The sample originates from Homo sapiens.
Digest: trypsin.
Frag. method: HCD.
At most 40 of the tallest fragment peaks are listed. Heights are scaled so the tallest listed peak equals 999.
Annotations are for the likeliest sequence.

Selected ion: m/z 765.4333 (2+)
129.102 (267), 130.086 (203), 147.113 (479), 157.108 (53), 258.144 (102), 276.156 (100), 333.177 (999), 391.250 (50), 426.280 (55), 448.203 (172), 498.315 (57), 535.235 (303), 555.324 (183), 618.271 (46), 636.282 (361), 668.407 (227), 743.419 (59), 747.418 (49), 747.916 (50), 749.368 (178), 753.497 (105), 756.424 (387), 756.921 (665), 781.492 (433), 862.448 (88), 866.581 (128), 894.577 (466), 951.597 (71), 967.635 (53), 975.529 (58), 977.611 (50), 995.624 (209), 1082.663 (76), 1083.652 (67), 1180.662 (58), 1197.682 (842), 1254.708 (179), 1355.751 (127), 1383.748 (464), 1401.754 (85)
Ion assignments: 147.113 y1; 276.156 y2; 333.177 y3; 448.203 y4; 535.235 y5; 636.282 y6; 749.368 y7; 862.448 y8; 975.529 y9; 426.280 b4; 555.324 b5; 668.407 b6; 781.492 b7; 391.250 b7²⁺; 894.577 b8; 995.624 b9; 498.315 b9²⁺; 1082.663 b10; 1197.682 b11; 1254.708 b12; 1383.748 b13; 129.102 y1-H2O; 130.086 y1-NH3; 258.144 y2-H2O; 618.271 y6-H2O; 1355.751 y13-H2O; 977.611 b9-H2O; 1180.662 b11-NH3; 753.497 a7; 866.581 a8; 967.635 a9; 756.424 precursor-H2O²⁺; 756.921 precursor-NH3²⁺
Assignment: RGIVELLLTSDGEK [very high]
Mods: none; Molecular formula: C66H116N18O23; Explained intensity: 95%; Species: Homo sapiens